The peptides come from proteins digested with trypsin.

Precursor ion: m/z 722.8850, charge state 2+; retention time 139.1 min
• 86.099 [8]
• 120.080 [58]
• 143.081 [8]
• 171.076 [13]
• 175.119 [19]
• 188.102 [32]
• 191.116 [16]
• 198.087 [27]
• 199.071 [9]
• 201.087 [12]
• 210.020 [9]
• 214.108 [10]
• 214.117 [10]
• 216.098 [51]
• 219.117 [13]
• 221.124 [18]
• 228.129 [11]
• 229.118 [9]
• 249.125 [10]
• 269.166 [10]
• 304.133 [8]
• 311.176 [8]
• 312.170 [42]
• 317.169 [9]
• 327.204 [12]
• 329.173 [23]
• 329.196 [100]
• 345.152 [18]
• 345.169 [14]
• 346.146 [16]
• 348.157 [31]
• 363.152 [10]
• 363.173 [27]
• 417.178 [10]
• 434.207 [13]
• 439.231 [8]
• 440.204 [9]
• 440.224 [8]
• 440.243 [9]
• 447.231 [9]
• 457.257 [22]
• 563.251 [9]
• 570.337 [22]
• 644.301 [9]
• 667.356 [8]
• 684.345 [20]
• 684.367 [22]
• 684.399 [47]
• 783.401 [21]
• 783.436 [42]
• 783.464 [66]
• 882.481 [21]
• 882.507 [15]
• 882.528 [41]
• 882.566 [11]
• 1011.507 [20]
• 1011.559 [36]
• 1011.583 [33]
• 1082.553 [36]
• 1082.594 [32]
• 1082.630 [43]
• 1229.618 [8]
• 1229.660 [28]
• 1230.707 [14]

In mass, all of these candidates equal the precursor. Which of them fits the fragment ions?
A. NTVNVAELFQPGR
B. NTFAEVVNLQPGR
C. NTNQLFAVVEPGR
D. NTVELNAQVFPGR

Pick B, NTFAEVVNLQPGR.

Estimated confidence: 99%
Peaks accounted for: 86.099 -> imm. L/I | 120.080 -> imm. F | 175.119 -> y1 | 188.102 -> a2 | 191.116 -> internal FA-CO | 198.087 -> b2-H2O | 199.071 -> b2-NH3 | 201.087 -> internal AE | 214.117 -> internal VN | 216.098 -> b2 | 219.117 -> internal FA | 221.124 -> internal TF-CO | 229.118 -> internal EV | 249.125 -> internal TF | 312.170 -> y3-NH3 | 327.204 -> internal VNL | 329.196 -> y3 | 345.152 -> b3-H2O | 346.146 -> b3-NH3 | 348.157 -> internal FAE | 363.173 -> b3 | 417.178 -> b4-NH3 | 434.207 -> b4 | 440.224 -> y4-NH3 | 447.231 -> internal FAEV | 457.257 -> y4 | 563.251 -> b5 | 570.337 -> y5 | 644.301 -> b6-H2O | 667.356 -> y6-NH3 | 684.367 -> y6 | 783.436 -> y7 | 882.507 -> y8 | 1011.559 -> y9 | 1082.594 -> y10 | 1229.660 -> y11